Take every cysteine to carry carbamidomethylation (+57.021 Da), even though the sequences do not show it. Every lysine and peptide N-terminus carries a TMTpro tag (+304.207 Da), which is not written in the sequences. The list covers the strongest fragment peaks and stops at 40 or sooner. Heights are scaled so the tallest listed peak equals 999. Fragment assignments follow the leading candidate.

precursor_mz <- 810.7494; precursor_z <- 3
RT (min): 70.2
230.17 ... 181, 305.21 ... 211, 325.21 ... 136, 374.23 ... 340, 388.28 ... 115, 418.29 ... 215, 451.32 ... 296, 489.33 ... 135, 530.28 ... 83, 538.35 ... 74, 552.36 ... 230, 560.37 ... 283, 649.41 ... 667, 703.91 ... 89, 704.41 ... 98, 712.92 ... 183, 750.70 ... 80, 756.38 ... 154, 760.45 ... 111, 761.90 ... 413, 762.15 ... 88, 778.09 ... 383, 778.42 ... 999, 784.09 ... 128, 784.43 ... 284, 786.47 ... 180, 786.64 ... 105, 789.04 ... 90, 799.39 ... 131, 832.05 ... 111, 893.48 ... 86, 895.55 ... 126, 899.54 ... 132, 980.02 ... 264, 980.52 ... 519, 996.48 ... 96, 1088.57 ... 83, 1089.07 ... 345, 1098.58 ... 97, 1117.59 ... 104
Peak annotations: 1117.59 is y10; 980.02 is y18 2+; 778.09 is precursor-H3PO4 3+; 305.21 is intact tag; 778.42 is precursor-H3PO4 3+ isotope; 980.52 is y18 2+ isotope
Sequences that fit:
* S(+79.97)PPRASYVAPLTAQPATYR [0.30]
* SPPRASY(+79.97)VAPLTAQPATYR [0.20]
* LASQAS(+79.97)RPTRSPSGSGSRSR selected as M+1 [0.15]

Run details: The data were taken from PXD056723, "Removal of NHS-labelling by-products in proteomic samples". The study covers Homo sapiens and Bos taurus. Tryptic digests labelled with TMTpro, quenched/treated with Tris, hydroxylamine or methylamine (or methanol, ammonium hydroxide for protein mix, 3 h); channels pooled and phosphopeptides enriched with magnetic Zr IMAC beads; LC-MS/MS on Orbitrap Ascend. Sample conditions: strain: Expi293; material: cell line tryptic peptides; treatment: pooled quench conditions; extract: phosphopeptide enriched (Zr IMAC); pooled channels: Tris, hydroxylamine, methylamine quench. Digest: trypsin. Tandem mass spectra were obtained on Orbitrap Ascend by means of HCD fragmentation.